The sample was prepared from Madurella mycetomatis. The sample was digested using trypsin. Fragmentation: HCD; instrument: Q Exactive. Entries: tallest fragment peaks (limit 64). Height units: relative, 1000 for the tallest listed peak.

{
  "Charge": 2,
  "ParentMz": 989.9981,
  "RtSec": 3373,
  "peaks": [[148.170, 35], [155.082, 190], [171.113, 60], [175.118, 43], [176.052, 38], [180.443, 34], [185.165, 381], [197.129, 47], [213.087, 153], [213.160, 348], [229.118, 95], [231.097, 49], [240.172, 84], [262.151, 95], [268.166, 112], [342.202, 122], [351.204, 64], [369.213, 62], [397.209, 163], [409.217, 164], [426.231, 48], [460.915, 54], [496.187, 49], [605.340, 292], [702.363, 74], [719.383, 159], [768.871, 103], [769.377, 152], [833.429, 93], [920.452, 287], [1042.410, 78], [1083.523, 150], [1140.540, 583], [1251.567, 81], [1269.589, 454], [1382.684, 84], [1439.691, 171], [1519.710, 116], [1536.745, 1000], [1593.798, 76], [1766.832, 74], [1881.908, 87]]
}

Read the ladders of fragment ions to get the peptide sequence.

The 2+ precursor at m/z 989.9981 corresponds to a neutral mass of 1977.982 Da.

Stepping through the y ions from the C-terminus, beginning from water plus a proton (19.018):
y1 175.118: +156.100 = R
y2 262.151: +87.033 = S
y3 409.217: +147.066 = F
y5 605.340: +196.123 = a gap (could be P + V, in either order)
y6 719.383: +114.043 = N
y7 833.429: +114.046 = N
y8 920.452: +87.023 = S
y9 1083.523: +163.071 = Y
y10 1140.540: +57.017 = G
y11 1269.589: +129.049 = E
y12 1382.684: +113.095 = L/I
y13 1439.691: +57.007 = G
y14 1536.745: +97.054 = P
y16 1766.832: +230.087 = a gap (could be E + T, in either order)
MH+ - last y ion: 212.16 = a gap (could be L/I + V, in either order)

b series, N-terminal end first, starting from the mass of a proton (1.007):
b2 213.160: +212.153 = a gap (could be L/I + V, in either order)
b3 342.202: +129.042 = E

b 342.202 plus y 1536.745 differs from the neutral mass plus two protons by 101.05 = T

Partial sequence: (212.153 Da)ETPGLEGYSNN(196.123 Da)FSR. I and L are not distinguished.

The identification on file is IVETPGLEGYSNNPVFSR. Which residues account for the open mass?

212.153 = IV (calculated 212.152)
196.123 = PV (calculated 196.121)
The peptide's calculated mass is 1977.980 Da.

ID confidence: 99%
Peaks accounted for:
PG internal: 155.082
GL internal: 171.113
y1: 175.118
a2: 185.165
PV internal: 197.129
ET-H2O internal: 213.087
b2: 213.160
VE internal: 229.118
ET internal: 231.097
y2: 262.151
PGL internal: 268.166
b3: 342.202
TPGL internal: 369.213
PGLE internal: 397.209
y3: 409.217
y5: 605.340
y6-NH3: 702.363
y6: 719.383
y14 2+: 768.871
y14 2+ isotope: 769.377
y7: 833.429
y8: 920.452
y9: 1083.523
y10: 1140.540
y11-H2O: 1251.567
y11: 1269.589
y12: 1382.684
y13: 1439.691
y14-NH3: 1519.710
y14: 1536.745
y16: 1766.832